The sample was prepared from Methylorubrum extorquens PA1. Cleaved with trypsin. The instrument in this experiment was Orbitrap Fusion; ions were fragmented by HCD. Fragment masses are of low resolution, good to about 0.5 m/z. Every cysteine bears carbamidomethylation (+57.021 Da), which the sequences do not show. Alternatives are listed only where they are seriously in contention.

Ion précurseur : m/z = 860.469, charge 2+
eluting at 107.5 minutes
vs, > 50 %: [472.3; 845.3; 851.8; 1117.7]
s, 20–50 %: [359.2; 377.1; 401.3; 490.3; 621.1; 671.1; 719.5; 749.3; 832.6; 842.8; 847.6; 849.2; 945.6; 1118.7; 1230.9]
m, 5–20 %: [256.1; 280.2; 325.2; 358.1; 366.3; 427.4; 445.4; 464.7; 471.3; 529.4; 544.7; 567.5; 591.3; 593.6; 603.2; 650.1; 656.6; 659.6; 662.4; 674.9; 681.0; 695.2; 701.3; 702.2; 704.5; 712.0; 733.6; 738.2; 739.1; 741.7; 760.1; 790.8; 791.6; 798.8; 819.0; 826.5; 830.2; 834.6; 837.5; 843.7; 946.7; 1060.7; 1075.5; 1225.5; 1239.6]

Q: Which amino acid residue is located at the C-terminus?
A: That is arginine (R).

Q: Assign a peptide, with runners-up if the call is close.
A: AAISFLGDLIQTISDR
Match confidence: 0.99

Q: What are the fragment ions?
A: b3 (256.1), b4-H2O (325.2), y3-H2O (359.2), y3 (377.1), b5-H2O (472.3), y4 or b5 (490.3), y5 (591.3), y6 (719.5), y7 (832.6), precursor-H2O²⁺ (851.8), y8 (945.6), y8+i (946.7), y9 (1060.7), y10 (1117.7), y10+i (1118.7), y11 (1230.9)

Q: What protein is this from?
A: Malonyl-CoA decarboxylase (KEC54_27010, A0AAX3WGS2), residues 2 to 17 (shared; other genes: 2).

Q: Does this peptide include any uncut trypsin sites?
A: There are none.